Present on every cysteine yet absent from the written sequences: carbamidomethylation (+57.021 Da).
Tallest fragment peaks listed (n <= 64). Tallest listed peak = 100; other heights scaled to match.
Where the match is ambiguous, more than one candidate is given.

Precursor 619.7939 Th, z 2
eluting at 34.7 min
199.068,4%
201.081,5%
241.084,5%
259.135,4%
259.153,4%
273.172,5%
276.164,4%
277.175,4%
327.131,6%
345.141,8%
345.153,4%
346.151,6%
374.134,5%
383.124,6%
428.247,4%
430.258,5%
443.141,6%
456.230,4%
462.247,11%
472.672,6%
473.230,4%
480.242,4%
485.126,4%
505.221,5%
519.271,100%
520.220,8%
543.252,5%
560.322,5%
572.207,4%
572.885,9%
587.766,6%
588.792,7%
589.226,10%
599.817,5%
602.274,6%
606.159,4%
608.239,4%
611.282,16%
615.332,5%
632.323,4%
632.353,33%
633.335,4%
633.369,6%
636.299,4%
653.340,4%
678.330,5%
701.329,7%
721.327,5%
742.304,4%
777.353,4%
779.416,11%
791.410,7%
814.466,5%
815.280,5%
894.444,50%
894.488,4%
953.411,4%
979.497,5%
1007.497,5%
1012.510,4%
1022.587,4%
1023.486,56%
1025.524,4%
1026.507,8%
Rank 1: SQEDFIGWTR
Certainty: 0.99
Modifications: none; Formula: C55H79N15O18; Monoisotopic mass: 1237.5728 Da; Error: +0.4 ppm; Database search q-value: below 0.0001; Protein match: ABM domain-containing protein (BruAb2_0661, Q577W3); Organism: Brucella abortus; Precursor neutral mass: 1237.573 Da
Annotated peaks: 276.16 [y2], 462.25 [y3], 519.27 [y4], 632.35 [y5], 779.42 [y6], 894.44 [y7], 1023.49 [y8], 345.14 [b3], 777.35 [b7], 615.33 [y5-NH3], 199.07 [b2-NH3], 327.13 [b3-H2O], 443.14 [b4-NH3], 589.23 [b5-H2O], 611.28 [precursor-NH3^2]

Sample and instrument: The specimen is from Brucella abortus. The sample: material: cell lysate; extract: Strep-tag affinity pull-down of MpcA (MagStrep XT beads). Protein cleavage by trypsin. These spectra were measured on timsTOF Pro.